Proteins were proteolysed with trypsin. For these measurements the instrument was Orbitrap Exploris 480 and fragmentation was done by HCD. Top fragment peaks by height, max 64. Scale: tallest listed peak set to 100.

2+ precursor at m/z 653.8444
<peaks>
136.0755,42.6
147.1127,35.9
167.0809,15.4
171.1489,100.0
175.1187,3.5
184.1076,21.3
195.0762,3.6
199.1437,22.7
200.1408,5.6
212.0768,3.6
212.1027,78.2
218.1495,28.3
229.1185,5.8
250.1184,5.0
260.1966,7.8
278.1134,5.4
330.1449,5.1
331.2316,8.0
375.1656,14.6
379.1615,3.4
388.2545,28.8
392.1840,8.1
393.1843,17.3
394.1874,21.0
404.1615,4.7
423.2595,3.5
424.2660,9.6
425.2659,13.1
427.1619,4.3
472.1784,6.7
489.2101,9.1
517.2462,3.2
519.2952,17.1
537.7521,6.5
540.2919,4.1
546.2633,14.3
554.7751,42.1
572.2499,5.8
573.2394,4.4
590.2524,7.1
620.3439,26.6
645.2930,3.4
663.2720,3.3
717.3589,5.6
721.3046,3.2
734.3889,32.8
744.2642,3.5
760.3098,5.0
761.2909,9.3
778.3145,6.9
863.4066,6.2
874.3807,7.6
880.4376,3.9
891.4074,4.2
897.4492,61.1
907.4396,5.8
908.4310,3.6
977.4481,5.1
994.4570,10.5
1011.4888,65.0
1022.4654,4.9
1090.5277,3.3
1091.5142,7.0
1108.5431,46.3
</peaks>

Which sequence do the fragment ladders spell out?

Converting the precursor at m/z 653.8444 (2+) to neutral mass gives 1305.674 Da.

y ions in order from the C-terminus, measured from water plus a proton (19.018):
y1 147.1127: +128.0949 = K
y2 218.1495: +71.0368 = A
y3 331.2316: +113.0821 = L/I
y4 388.2545: +57.0229 = G
y5 519.2952: +131.0407 = M
y6 620.3439: +101.0487 = T
y7 734.3889: +114.0450 = N
y8 897.4492: +163.0603 = Y
y9 1011.4888: +114.0396 = N
y10 1108.5431: +97.0543 = P
Gap from the last y ion to MH+: 198.14 = a mass that would fit V + V

The steps fix (198.14 Da)PNYNTMGLAK, where a mass stands for residues that they leave open. Each L may be isoleucine.

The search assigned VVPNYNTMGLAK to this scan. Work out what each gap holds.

- VV: calculated 198.137, observed 198.14
Peptide mass: 1305.675 Da (calculated).

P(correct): 0.99
Fragment ions:
Y immonium 136.0755
y1 147.1127
a2 171.1489
internal-PN-CO 184.1076
b2 199.1437
y2-H2O 200.1408
internal-PN 212.1027
y2 218.1495
internal-NY-CO 250.1184
internal-NY 278.1134
y3 331.2316
internal-PNY 375.1656
internal-YNT 379.1615
y4 388.2545
internal-NTMG 404.1615
internal-PNYN 489.2101
y5 519.2952
y10-NH3 2+ 546.2633
y10 2+ 554.7751
internal-PNYNT 590.2524
y6 620.3439
y7-NH3 717.3589
y7 734.3889
y8 897.4492
y9-NH3 994.4570
y9 1011.4888
y10-H2O 1090.5277
y10-NH3 1091.5142
y10 1108.5431